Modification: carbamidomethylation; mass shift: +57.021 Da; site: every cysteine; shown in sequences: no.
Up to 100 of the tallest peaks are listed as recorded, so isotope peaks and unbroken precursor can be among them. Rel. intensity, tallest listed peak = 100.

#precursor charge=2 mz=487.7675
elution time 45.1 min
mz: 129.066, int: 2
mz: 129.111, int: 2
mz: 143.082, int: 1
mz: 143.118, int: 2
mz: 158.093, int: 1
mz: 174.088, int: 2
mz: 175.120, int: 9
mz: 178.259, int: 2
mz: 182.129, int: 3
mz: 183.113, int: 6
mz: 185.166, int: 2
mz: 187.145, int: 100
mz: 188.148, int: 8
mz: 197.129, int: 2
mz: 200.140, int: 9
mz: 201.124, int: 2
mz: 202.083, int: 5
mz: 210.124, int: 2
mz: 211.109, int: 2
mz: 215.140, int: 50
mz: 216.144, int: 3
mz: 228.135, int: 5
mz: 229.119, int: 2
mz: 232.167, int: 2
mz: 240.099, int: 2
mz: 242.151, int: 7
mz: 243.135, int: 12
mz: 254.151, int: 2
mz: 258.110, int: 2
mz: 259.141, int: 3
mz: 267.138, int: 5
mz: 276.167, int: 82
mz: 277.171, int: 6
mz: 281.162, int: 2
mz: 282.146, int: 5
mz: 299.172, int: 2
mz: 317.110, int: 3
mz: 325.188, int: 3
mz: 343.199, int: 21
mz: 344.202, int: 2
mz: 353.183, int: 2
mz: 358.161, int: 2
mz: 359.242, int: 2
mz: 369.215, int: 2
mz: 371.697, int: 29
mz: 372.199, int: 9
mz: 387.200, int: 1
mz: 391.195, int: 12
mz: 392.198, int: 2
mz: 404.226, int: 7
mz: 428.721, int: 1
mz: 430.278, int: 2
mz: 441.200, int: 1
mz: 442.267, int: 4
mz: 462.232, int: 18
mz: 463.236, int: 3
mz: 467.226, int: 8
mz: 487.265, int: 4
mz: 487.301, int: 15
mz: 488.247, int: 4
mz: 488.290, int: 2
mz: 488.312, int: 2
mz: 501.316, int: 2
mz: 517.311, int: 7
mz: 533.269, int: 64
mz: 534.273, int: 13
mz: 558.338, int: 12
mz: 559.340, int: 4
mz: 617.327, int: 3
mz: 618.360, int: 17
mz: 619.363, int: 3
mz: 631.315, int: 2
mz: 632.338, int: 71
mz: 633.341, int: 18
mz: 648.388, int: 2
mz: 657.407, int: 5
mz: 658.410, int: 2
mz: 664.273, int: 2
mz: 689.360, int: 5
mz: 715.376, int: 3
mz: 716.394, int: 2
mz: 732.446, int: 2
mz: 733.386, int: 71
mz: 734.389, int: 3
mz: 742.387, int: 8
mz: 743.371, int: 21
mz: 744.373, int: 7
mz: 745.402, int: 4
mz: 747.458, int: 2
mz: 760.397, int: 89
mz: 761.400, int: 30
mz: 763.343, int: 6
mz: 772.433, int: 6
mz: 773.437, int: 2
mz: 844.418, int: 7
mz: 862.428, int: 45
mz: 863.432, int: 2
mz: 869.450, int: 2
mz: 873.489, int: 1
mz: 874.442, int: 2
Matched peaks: int AA = 143.08, y1-NH3 = 158.09, y1 = 175.12, a2 = 187.15, a2 isotope = 188.15, b2-H2O = 197.13, int QV-CO = 200.14, b2 = 215.14, b2 isotope = 216.14, int QV = 228.14, int LQ = 242.15, int AAD = 258.11, y2-NH3 = 259.14, y5++ = 267.14, y2 = 276.17, y2 isotope = 277.17, int QVA = 299.17, b3-H2O = 325.19, b3 = 343.20, b3 isotope = 344.20, y7-H2O++ = 371.70, y7-H2O++ isotope = 372.20, y3 = 391.20, y3 isotope = 392.20, b4 = 442.27, y4 = 462.23, y4 isotope = 463.24, y5 = 533.27, y5 isotope = 534.27, y6 = 632.34, y6 isotope = 633.34, y7-H2O = 742.39, y7-NH3 = 743.37, y7-NH3 isotope = 744.37, y7 = 760.40, y7 isotope = 761.40, y8 = 873.49
Candidates, best first:
1. TLQVAADTR (0.99)
Error: +1.2 ppm
Intensity explained: 68%
Bonds covered: 8 of 8
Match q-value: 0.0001
Precursor neutral mass: 973.520 Da
Probably co-isolated: IEDTLQTR [z=2] - b2 = 243.14, b3 = 358.16, y3 = 404.23, y4 = 517.31, y5 = 618.36, y6 = 733.39, y7 = 862.43

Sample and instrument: Species of origin: Rhizobium etli CFN 42. Sample conditions: strain: CFN42; material: free-living cells; setting: free-living culture; time: 6 h growth; medium: minimal medium with ammonium chloride and succinate. The proteins had been digested by trypsin. These are HCD spectra acquired on LTQ.